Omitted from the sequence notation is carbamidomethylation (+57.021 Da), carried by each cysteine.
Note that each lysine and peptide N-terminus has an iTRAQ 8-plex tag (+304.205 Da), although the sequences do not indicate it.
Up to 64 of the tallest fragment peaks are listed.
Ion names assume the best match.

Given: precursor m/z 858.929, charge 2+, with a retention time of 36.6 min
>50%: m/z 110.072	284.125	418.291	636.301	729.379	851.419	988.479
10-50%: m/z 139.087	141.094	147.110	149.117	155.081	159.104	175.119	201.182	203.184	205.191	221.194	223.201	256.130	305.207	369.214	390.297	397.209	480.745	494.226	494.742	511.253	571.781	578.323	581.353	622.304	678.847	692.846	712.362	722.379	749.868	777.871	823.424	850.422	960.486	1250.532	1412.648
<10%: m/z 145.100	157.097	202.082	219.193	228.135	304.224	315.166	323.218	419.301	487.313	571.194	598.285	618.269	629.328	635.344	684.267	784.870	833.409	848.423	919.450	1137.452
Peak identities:
729.379,y(7)
418.291,b(1)
578.323,b(2)
635.344,b(3)
722.379,b(4)
851.419,b(5)
988.479,b(6)
494.742,b(6)^2
571.781,b(8)^2
636.301,b(9)^2
692.846,b(10)^2
749.868,b(11)^2
315.166,y(3)-H2O
712.362,y(7)-NH3
848.423,y(8)-H2O
833.409,b(5)-H2O
784.870,b(12)-NH3^2
390.297,a(1)
823.424,a(5)
960.486,a(6)
850.422,precursor-NH3^2
155.081,int(PG)
202.082,int(NS)
228.135,int(IN)
284.125,int(PGE)
397.209,int(PGEI)
511.253,int(PGEIN)
598.285,int(PGEINS)
110.072,H immonium
Candidate sequences: {"LCGSEHPGEINSL": "secure, 99%"}
Modified residues: only the fixed ones
Elemental formula: C65[13C]7H117N20[15N]O25S
Calculated mass: 1715.8455 Da
Intensity explained: 61%
Bonds covered: 10 of 12
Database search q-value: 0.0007
Protein match: Putative cubilin-like (C7M84_017099, A0A3R7PZX7)
Location: 105-117
Observed mass: 1715.843 Da
Termini: one end was not made by the enzyme
Order not fixed by the main ion series: P7-G8, S12-L13

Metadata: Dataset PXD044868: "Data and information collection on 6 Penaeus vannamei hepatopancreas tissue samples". Species of origin: Penaeus vannamei. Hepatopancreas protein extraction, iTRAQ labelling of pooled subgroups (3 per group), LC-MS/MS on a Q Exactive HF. Experimental condition: material: hepatopancreas; treatment: white spot syndrome virus infection; time: 12 h post infection. Digestion: trypsin. Acquisition instrument: Q Exactive HF.